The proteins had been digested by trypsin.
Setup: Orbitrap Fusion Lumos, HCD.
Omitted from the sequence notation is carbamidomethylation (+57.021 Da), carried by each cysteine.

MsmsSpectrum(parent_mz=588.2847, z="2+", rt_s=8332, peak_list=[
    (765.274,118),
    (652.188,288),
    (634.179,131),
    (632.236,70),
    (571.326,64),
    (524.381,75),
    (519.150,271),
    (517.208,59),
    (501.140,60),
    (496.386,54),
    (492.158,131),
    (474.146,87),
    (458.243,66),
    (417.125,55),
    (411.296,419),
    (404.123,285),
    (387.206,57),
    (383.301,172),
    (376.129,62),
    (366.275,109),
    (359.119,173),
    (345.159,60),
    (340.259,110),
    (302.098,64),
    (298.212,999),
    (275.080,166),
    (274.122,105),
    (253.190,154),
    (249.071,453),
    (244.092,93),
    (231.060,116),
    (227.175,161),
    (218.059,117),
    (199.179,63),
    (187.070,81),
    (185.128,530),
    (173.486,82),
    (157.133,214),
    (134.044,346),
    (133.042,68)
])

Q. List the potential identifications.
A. ALLLLCGGEDD [99%]

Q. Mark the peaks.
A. y1 134.044, y2 249.071, y5 492.158, y6 652.188, y7 765.274, b2 185.128, b3 298.212, b4 411.296, b5 524.381, y2-H2O 231.060, y4-H2O 417.125, y5-H2O 474.146, y6-H2O 634.179, a2 157.133, a4 383.301, a5 496.386, internal-GE 187.070, internal-LL-CO 199.179, internal-CG 218.059, internal-LL 227.175, internal-GGE 244.092, internal-LC 274.122, internal-CGG 275.080, internal-GED 302.098, internal-LLL 340.259, internal-GGED 359.119, internal-LLC 387.206, internal-CGGE 404.123, imm C(cam) 133.042

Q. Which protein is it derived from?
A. Annexin A5 (Anxa5, P48036), residues 309 to 319.

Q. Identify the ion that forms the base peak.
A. Ion b3 is the peak at m/z 298.212: the first 3 residues (ALL), charge 1+.

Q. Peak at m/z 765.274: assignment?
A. Ion: y7. m/z: 765.274. Corresponds to the last 7 residues (LCGGEDD), charge 1+.

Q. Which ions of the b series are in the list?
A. b2, b3, b4 and b5.